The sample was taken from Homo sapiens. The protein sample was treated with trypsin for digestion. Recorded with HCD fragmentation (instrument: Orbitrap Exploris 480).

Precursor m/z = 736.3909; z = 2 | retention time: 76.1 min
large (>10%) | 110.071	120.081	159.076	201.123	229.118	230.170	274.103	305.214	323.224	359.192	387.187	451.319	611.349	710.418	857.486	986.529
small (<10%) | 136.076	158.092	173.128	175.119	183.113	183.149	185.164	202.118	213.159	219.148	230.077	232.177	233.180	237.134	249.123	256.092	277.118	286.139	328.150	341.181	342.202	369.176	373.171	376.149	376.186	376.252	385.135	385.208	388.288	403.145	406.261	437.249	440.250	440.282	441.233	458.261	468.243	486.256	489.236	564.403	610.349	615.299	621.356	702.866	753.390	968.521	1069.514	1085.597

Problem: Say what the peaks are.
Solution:
m/z 120.081: imm(F)
m/z 159.076: b2
m/z 185.164: internal-IV-CO
m/z 201.123: internal-DI-CO
m/z 213.159: internal-IV
m/z 229.118: internal-DI
m/z 249.123: internal-EF-CO
m/z 256.092: b3-H2O
m/z 274.103: b3
m/z 277.118: internal-EF
m/z 286.139: internal-GDI
m/z 305.214: tag ion
m/z 342.202: internal-IVE
m/z 359.192: a4
m/z 369.176: b4-H2O
m/z 376.186: internal-VEF
m/z 385.208: internal-GDIV
m/z 387.187: b4
m/z 451.319: y1
m/z 458.261: a5
m/z 468.243: b5-H2O
m/z 486.256: b5
m/z 611.349: y2
m/z 615.299: b6
m/z 710.418: y3
m/z 857.486: y4
m/z 968.521: y5-H2O
m/z 986.529: y5
m/z 1085.597: y6

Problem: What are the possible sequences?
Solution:
- TGDIVEFVC[Carbamidomethyl]K[TMTpro] (prob. 0.99)

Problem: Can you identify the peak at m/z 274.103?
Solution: It is b3 at m/z 274.103: the first 3 residues (TGD), charge 1+.

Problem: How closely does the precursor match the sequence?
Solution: Theoretical m/z 736.3929; mass error -2.8 ppm.

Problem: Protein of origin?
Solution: Complement factor H-related protein 2 (CFHR2, P36980), residues 233 to 242.